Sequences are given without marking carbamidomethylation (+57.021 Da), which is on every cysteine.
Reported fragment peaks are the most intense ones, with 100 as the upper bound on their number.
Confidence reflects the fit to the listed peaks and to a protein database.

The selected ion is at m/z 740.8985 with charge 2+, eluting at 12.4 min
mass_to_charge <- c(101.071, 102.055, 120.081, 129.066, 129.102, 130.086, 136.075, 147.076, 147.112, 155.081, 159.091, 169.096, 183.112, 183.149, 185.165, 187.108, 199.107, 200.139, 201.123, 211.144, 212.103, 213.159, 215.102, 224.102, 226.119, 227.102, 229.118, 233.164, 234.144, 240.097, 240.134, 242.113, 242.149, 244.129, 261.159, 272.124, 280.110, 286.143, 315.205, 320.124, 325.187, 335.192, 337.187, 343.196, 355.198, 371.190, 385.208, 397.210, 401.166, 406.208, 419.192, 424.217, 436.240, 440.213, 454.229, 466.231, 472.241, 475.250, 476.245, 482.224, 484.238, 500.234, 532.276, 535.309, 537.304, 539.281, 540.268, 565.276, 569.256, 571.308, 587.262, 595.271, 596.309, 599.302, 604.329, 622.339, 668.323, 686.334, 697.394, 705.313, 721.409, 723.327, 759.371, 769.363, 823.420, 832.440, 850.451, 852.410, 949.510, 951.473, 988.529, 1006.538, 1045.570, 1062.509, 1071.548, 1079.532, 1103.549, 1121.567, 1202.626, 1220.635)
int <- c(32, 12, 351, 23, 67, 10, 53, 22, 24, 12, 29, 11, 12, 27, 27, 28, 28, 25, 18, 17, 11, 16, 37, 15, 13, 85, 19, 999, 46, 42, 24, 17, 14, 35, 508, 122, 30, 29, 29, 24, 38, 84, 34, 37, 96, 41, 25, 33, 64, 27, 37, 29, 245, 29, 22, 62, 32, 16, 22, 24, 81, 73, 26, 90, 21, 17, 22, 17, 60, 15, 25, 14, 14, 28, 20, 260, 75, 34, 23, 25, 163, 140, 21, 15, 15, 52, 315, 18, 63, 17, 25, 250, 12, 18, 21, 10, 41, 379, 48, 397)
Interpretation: FIVDGVEVSVTTSK 0.99
PTMs: none
Chemical formula: C66H109N15O23
Calculated mass: 1479.7821 Da
Explained intensity: 71%
Backbone bonds with an ion: 12 of 13
Precursor neutral mass: 1479.782 Da
Residues whose order the peaks leave open: F1-I2
Identified fragments:
102.055	E immonium
120.081	F immonium
129.102	y1-H2O
130.086	y1-NH3
147.112	y1
169.096	int. VS-H2O
183.112	int. VT-H2O
185.165	int. IV-CO
187.108	int. VS
201.123	int. VT
213.159	int. IV
215.102	int. VD
229.118	int. VE
233.164	a2
234.144	y2
261.159	b2
272.124	int. VDG
335.192	y3
371.190	int. VDGV
385.208	int. IVDG
401.166	int. DGVE
436.240	y4
475.250	b4
532.276	b5
535.309	y5
604.329	y6-H2O
622.339	y6
721.409	y7
832.440	y8-H2O
850.451	y8
949.510	y9
988.529	y10-H2O
1006.538	y10
1103.549	y11-H2O
1121.567	y11
1202.626	y12-H2O
1220.635	y12

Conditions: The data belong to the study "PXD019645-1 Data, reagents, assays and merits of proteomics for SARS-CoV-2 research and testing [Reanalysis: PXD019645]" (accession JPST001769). Proteolytic enzyme: trypsin. Spectra from Orbitrap Fusion Lumos.